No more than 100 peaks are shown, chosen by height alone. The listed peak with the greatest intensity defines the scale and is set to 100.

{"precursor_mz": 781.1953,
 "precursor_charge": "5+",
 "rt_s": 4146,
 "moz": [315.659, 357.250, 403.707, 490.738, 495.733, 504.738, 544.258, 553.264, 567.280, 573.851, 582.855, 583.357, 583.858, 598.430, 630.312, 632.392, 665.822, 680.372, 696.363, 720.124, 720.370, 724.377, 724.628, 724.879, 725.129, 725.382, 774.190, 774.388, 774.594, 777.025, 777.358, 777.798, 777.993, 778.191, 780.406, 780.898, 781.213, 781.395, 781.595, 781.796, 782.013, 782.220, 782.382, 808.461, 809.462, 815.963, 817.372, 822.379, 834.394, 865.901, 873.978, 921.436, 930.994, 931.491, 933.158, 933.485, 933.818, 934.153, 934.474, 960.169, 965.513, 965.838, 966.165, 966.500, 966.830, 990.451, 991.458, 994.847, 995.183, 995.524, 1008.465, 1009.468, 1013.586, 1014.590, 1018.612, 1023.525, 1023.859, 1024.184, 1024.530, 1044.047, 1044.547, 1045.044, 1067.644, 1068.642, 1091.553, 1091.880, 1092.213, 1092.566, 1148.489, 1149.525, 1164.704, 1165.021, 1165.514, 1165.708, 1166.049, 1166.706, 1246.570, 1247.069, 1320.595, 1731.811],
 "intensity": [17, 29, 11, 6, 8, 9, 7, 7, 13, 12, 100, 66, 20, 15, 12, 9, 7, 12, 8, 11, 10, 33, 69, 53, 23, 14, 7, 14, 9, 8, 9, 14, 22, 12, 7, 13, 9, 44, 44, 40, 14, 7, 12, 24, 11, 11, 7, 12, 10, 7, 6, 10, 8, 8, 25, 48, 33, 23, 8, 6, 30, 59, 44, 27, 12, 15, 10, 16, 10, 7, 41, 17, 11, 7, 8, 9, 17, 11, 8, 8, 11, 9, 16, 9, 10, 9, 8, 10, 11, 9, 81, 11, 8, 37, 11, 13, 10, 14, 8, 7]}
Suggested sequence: KEKEN(+0.98)GFSSPPQIKDEPEDDGYFVPPKEDIKPLK 0.99
Theoretical neutral mass: 3900.9309 Da | Precursor error: +2.4 ppm | Share of listed intensity explained: 55% | Cleavages seen: 16 of 33 | Protein: DNA topoisomerase 1 (TOP1, P11387) | Protein positions: 104-137 | Neutral mass: 3900.940 Da
Ion assignments: {"315.66": "b5^2", "357.25": "y3", "495.73": "b9-H2O^2", "504.74": "b9^2", "544.26": "b10-H2O^2", "553.26": "b10^2", "567.28": "PPKED internal", "573.85": "y10-H2O^2", "582.86": "y10^2", "583.36": "y10^2 M+1", "583.86": "y10^2 M+2", "598.43": "y5", "630.31": "b5", "632.39": "y11^2", "665.82": "b12^2", "696.36": "y18^3", "777.03": "b21^3", "777.36": "b21^3 M+1", "777.80": "p-NH3^5", "777.99": "p-NH3^5 M+1", "778.19": "p-NH3^5 M+2", "815.96": "y14^2", "817.37": "b7-NH3", "834.39": "b7", "921.44": "b8", "930.99": "y16^2", "931.49": "y16^2 M+1", "933.16": "y24^3", "933.49": "y24^3 M+1", "933.82": "y24^3 M+2", "934.15": "y24^3 M+3", "965.51": "y25^3", "990.45": "b9-H2O", "991.46": "b9-H2O M+1", "1008.47": "b9", "1009.47": "b9 M+1", "1023.53": "y27^3", "1023.86": "y27^3 M+1", "1024.18": "y27^3 M+2", "1044.05": "y18^2", "1044.55": "y18^2 M+1", "1045.04": "y18^2 M+2", "1067.64": "y9", "1068.64": "y9 M+1", "1091.55": "y29^3", "1091.88": "y29^3 M+1", "1092.21": "y29^3 M+2", "1164.70": "y10", "1165.02": "b21^2", "1165.51": "b21^2 M+1", "1165.71": "y10 M+1", "1166.71": "y10 M+2", "1246.57": "b22^2", "1247.07": "b22^2 M+1"}

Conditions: Species sampled: Homo sapiens. Experimental condition: treatment: SP1 motif DNA; method: label-free; digestion: trypsin and LysC. Protein cleavage by trypsin. Fragmentation = HCD.